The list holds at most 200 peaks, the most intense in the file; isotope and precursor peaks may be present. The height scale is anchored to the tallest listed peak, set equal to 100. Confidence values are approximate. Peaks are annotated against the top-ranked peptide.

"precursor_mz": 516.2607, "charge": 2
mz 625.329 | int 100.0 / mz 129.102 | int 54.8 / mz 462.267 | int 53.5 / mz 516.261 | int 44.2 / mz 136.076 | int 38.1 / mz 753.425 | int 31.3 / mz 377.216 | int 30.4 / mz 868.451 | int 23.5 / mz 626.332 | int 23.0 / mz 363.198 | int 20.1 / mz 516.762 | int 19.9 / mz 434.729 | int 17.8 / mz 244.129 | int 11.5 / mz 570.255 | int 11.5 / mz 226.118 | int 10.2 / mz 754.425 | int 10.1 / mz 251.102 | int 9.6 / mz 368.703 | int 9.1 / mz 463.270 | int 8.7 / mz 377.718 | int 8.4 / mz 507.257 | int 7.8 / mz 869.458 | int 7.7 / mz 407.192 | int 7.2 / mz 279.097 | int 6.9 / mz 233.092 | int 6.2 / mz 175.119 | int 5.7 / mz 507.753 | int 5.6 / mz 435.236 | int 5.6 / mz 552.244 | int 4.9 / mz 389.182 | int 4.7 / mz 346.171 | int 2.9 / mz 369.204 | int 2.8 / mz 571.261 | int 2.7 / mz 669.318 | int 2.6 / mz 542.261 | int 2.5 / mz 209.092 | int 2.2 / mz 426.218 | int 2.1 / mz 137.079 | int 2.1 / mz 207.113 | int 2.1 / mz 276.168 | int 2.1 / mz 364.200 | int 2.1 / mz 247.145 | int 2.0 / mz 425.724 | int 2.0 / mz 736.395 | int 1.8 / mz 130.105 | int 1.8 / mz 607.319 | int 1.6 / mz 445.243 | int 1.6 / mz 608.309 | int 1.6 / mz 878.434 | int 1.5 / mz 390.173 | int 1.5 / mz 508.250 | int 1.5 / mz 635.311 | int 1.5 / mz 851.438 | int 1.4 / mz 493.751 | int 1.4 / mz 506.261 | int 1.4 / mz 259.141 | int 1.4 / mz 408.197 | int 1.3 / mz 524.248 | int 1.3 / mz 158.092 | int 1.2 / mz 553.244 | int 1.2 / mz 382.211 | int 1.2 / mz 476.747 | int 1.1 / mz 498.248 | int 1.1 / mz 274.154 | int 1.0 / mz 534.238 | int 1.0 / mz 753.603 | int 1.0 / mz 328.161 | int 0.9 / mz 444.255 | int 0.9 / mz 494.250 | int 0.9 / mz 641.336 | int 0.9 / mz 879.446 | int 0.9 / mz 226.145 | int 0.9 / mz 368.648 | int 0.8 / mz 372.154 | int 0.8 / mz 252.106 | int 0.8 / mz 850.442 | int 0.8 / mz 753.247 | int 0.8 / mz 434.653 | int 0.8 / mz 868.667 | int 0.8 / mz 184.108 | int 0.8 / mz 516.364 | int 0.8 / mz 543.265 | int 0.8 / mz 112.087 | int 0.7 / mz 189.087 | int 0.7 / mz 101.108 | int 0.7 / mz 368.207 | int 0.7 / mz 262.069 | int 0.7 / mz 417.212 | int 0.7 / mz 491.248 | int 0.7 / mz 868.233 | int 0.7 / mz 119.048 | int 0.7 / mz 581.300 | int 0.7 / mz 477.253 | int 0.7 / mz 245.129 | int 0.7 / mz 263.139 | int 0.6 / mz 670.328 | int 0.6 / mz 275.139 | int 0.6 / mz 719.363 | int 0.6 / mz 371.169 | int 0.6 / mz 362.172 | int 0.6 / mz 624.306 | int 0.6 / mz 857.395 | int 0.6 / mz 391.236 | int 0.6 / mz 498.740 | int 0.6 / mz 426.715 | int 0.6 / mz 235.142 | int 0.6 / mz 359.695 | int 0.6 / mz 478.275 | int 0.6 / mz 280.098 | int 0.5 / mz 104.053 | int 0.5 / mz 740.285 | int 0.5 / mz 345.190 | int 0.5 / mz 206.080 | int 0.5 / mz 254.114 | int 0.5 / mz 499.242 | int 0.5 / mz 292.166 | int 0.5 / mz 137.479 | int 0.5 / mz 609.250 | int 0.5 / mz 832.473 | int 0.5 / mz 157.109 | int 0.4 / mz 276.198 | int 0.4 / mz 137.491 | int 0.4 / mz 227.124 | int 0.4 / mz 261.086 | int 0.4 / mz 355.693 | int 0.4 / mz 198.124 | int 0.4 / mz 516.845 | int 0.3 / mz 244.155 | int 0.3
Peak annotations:
175.119 y1
276.168 y2
363.198 y3
462.267 y4
625.329 y5
753.425 y6
377.216 y6^2
868.451 y7
434.729 y7^2
279.097 b2
407.192 b3
570.255 b4
669.318 b5
857.395 b7
157.109 y1-H2O
158.092 y1-NH3
259.141 y2-NH3
345.190 y3-H2O
346.171 y3-NH3
444.255 y4-H2O
445.243 y4-NH3
607.319 y5-H2O
608.309 y5-NH3
736.395 y6-NH3
368.207 y6-H2O^2
368.703 y6-NH3^2
850.442 y7-H2O
425.724 y7-H2O^2
426.218 y7-NH3^2
261.086 b2-H2O
389.182 b3-H2O
552.244 b4-H2O
251.102 a2
542.261 a4
507.257 parent-H2O^2
516.261 parent^2
189.087 int. ST
235.142 int. YV-CO
244.129 int. DK
263.139 int. YV
292.166 int. KY
391.236 int. KYV
506.261 int. DKYV
101.108 imm K
112.087 imm R-NH3
136.076 imm Y
137.079 imm Y+i
252.106 a2+i
280.098 b2+i
364.200 y3+i
369.204 y6-NH3^2+i
377.718 y6^2+i
408.197 b3+i
463.270 y4+i
516.762 parent^2+i
543.265 a4+i
553.244 b4-H2O+i
571.261 b4+i
626.332 y5+i
754.425 y6+i
869.458 y7+i
Potential peptides:
- YDKYVSTR 0.99
Formula: C46H70N12O15; Monoisotopic mass: 1030.5084 Da; Error: -1.5 ppm; Cleavages seen: 7 of 7; Protein match: Trimethylamine methyltransferase (CPZ25_013865, A0A4P9C9U6); Position in protein: 8-15; Observed mass: 1030.507 Da; Specificity: one end was not made by the enzyme; Order not shown by the fragments: none

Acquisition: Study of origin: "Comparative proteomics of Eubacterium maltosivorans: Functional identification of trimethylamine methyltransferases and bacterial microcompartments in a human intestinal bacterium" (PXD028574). organism=Eubacterium maltosivorans. The sample: material: cells; medium: basal medium with 2.5 g/L peptone and 2.5 g/L yeast extract; treatment: betaine; dose: 20 mM; time: late exponential phase. Digest: trypsin. Fragmentation by HCD; spectra measured on Orbitrap Exploris 480.